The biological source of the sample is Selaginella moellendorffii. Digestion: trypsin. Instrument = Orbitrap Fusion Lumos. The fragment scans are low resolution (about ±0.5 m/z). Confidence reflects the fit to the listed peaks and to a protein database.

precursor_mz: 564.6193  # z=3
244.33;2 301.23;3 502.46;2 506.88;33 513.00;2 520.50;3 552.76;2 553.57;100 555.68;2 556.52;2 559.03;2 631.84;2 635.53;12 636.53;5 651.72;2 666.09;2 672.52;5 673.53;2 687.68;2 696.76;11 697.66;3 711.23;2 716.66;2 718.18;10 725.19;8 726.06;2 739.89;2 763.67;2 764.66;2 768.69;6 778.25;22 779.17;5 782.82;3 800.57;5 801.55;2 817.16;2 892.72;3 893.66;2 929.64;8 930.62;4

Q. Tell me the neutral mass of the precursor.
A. M = (m/z − 1.00728) × 3 = 1690.836 Da.

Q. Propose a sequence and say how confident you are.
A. HYEELQEKPFFPK
Probability correct: 99%

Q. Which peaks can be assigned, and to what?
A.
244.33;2[y2+] 301.23;3[b2+] 502.46;2[none] 506.88;33[none] 513.00;2[none] 520.50;3[none] 552.76;2[none] 553.57;100[none] 555.68;2[none] 556.52;2[none] 559.03;2[none] 631.84;2[none] 635.53;12[y5+] 636.53;5[y5+ isotope] 651.72;2[b10++] 666.09;2[none] 672.52;5[b5+] 673.53;2[b5+ isotope] 687.68;2[y11-H2O++] 696.76;11[y11++] 697.66;3[none] 711.23;2[none] 716.66;2[none] 718.18;10[none] 725.19;8[b11++] 726.06;2[none] 739.89;2[none] 763.67;2[y6+] 764.66;2[none] 768.69;6[none] 778.25;22[y12++] 779.17;5[none] 782.82;3[none] 800.57;5[b6+] 801.55;2[b6+ isotope] 817.16;2[none] 892.72;3[y7+] 893.66;2[y7+ isotope] 929.64;8[b7+] 930.62;4[b7+ isotope]